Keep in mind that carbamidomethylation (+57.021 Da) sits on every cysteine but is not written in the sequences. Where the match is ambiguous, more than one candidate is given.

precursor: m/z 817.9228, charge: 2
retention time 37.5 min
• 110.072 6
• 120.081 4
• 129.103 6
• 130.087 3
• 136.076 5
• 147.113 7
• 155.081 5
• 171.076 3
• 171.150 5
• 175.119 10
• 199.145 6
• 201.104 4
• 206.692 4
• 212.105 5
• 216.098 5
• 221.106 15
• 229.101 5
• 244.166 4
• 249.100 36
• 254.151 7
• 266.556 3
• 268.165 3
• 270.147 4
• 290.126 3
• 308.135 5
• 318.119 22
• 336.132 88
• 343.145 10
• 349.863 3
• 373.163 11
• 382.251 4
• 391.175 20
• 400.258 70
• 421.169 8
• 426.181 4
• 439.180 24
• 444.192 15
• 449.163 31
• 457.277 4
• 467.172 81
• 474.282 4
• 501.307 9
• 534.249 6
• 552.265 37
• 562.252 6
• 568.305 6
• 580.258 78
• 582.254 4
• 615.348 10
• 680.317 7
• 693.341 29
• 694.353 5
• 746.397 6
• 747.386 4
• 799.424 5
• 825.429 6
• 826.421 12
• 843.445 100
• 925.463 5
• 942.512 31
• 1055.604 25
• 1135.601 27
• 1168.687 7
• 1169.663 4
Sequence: (-17.03)-QHSMILVPMNTPGVK
Confidence: 0.99
PTMs: cyclisation to pyroglutamate on the N-terminus | Calculated mass: 1633.8320 Da | Share of listed intensity explained: 81% | Cleavages seen: 11 of 14 | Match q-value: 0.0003 | Protein match: Acyl-CoA dehydrogenase family member 11 (ACAD11, Q709F0) | Protein positions: 566-580
Identified fragments: 110.072: immonium H, 129.103: y1-H2O, 130.087: y1-NH3, 147.113: y1, 155.081: PG internal, 201.104: PM-CO internal, 216.098: NT internal, 221.106: a2, 229.101: PM internal, 249.100: b2, 254.151: PGV internal, 308.135: a3, 318.119: b3-H2O, 336.132: b3, 343.145: PMN internal, 400.258: y4, 439.180: a4, 444.192: PMNT internal, 449.163: b4-H2O, 467.172: b4, 501.307: y5, 552.265: a5, 562.252: b5-H2O, 580.258: b5, 615.348: y6, 693.341: b6, 746.397: y7, 825.429: y8-H2O, 826.421: y8-NH3, 843.445: y8, 942.512: y9, 1055.604: y10, 1168.687: y11

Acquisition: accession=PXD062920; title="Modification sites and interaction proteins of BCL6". Sample origin: Homo sapiens. The study maps post-translational modification sites of the transcriptional repressor BCL6 and identifies its interacting proteins. BCL6 immunocomplexes were separated by gel, and the BCL6 band was excised and analysed by mass spectrometry. Sample conditions: material: BCL6 immunocomplex gel band; extract: BCL6 immunoprecipitation, in-gel trypsin digest; treatment: bait: BCL6. The digest was prepared with trypsin. Instrument used: Orbitrap Fusion Lumos. Fragmentation used: HCD.